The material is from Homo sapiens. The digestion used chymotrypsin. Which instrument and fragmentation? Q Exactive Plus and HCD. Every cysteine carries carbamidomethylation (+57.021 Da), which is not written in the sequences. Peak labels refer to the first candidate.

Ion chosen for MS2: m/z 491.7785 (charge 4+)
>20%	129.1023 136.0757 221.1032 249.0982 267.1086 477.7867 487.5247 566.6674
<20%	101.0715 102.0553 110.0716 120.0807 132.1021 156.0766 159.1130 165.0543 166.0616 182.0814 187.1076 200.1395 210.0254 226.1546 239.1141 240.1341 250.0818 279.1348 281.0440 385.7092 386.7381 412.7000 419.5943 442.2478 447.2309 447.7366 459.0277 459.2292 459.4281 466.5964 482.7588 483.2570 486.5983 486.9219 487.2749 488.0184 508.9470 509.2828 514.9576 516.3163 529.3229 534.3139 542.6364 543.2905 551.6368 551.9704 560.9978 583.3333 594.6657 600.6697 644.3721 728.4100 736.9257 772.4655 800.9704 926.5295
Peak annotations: 132.1021 [y1 +L], 516.3163 [y4 +DRL], 644.3721 [y5 +Q], 772.4655 [y6 +K], 386.7381 [y6^2+], 529.3229 [y9^2+ +SVV], 419.5943 [y11^3+ +AK], 736.9257 [y13^2+ +SE], 800.9704 [y14^2+ +K], 534.3139 [y14^3+], 566.6674 [y15^3+ +P], 267.1086 [b2 +EH], 728.4100 [y13-17^2+], 249.0982 [b2-18], 102.0553 [a1], 239.1141 [a2], 487.2749 [parent-18^4+], 487.5247 [parent-17^4+], 101.0715 [imm(Q)], 110.0716 [imm(H)]
Candidates:
1. EHPKSEAKSVVKQDRLL | firm, 99%
Mods: none; Elemental formula: C85H146N26O27; Monoisotopic mass: 1963.0851 Da; Precursor mass error: -0.1 ppm; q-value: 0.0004; Measured neutral mass: 1963.085 Da; Order taken from the database: E1-H2, S5-E6, A7-K8, S9-V11, D14-L16